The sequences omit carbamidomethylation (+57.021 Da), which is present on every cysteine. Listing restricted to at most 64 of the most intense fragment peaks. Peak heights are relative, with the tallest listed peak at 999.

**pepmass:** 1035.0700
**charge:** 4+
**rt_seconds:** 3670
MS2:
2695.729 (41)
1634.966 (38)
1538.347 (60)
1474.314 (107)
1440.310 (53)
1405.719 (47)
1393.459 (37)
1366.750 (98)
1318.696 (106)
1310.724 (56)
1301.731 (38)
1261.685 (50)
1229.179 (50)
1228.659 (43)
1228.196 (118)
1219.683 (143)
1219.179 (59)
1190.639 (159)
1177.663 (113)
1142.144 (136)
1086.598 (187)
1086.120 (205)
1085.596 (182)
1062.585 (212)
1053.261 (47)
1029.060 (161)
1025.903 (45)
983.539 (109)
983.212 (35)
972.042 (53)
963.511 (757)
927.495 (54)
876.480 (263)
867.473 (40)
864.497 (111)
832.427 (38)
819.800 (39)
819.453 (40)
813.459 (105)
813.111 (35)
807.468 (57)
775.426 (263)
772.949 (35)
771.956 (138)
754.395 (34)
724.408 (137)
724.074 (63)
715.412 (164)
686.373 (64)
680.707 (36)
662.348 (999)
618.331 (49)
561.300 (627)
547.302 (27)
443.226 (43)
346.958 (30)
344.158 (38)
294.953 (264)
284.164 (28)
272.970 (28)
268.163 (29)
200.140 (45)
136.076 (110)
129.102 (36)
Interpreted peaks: 561.300 = y5, 662.348 = y6 +T, 775.426 = y7 +I, 876.480 = y8 +T, 963.511 = y9 +S, 1062.585 = y10 +V, 1190.639 = y11 +Q, 1261.685 = y12 +A, 1318.696 = y13 +G, 1405.719 = y14 +S, 927.495 = y18++, 200.140 = b2 +AK, 443.226 = b4 +NE, 715.412 = b13++, 771.956 = b14++ +I, 807.468 = b15++ +A, 864.497 = b16++ +N, 972.042 = b18++ +SQ, 1029.060 = b19++ +N, 686.373 = b19+++, 1085.596 = b20++ +I, 724.074 = b20+++, 1142.144 = b21++ +L, 1177.663 = b22++ +A, 1228.196 = b23++ +T, 832.427 = y16-H2O++, 1219.179 = b23-H2O++, 1219.683 = b23-NH3++, 344.158 = int SGAQ, 136.076 = Y immonium, 724.408 = b20+++ isotope
First choice: AKNEPVDRPPVLLIANSQNILATYLSGAQVSTITPTSTR at M+1
Probability correct: 90%
Explained intensity: 72% | Protein's organism: Homo sapiens | Measured neutral mass: 4136.251 Da (M+1 peak) | Order taken from the database: A1-K2, N3-E4, P5-L13, S17-Q18, Y24-L25, P35-R39

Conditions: Sample source (organism): Homo sapiens. Enzymatic digestion was performed using trypsin. Fragmentation type: HCD.